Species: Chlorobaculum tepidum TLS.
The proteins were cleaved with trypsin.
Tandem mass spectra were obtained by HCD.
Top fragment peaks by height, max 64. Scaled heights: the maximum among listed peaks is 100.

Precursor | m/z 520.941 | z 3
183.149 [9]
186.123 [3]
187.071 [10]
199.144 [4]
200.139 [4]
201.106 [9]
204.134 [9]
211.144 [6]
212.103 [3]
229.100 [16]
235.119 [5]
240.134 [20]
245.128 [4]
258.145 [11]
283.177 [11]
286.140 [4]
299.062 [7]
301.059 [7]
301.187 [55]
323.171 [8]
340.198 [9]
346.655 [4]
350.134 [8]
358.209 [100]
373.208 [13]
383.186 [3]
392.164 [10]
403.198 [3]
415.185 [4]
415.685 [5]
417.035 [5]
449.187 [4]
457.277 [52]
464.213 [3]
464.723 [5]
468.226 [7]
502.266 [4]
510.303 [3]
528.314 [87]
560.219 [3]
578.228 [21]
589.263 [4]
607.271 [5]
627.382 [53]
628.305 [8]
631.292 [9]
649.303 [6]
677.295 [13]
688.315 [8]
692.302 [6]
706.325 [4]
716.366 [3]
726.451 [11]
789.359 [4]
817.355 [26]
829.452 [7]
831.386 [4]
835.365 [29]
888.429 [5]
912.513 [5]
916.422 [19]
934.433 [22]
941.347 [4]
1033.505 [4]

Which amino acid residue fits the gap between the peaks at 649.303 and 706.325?
Gap: 57.022 | Match: glycine (G) | Residue mass: 57.021

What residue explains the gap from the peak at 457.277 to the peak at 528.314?
The two peaks differ by 71.037; this matches alanine (A), residue mass 71.037.

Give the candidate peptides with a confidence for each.
1) EKPMYGEVVAVGPGK - 99%

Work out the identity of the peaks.
358.209 (y4), 528.314 (y6), 301.187 (y3), 627.382 (y7), 457.277 (y5), 835.365 (b7), 817.355 (b7-H2O), 934.433 (b8), 578.228 (internal PMYGE), 240.134 (b2-H2O), 916.422 (b8-H2O), 229.100 (internal PM), 677.295 (internal PMYGEV), 726.451 (y8), 283.177 (y3-H2O), 258.145 (b2), 392.164 (internal PMY), 187.071 (internal GE), 201.106 (internal PM-CO), 204.134 (y2), 631.292 (b5-H2O), 340.198 (y4-H2O), 688.315 (b6-H2O), 350.134 (internal YGE), 468.226 (b4-H2O), 649.303 (b5), 912.513 (y10), 449.187 (internal PMYG), 199.144 (internal VV), 1033.505 (b9), 706.325 (b6), 286.140 (internal GEV), 212.103 (internal GPG), 186.123 (y2-H2O)

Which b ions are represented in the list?
b2, b5, b6, b7, b8 and b9.

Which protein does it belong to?
Co-chaperonin GroES (groES, Q8KF03), residues 33 to 47.

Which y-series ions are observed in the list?
y2, y3, y4, y5, y6, y7, y8 and y10.

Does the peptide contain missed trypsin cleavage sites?
Zero.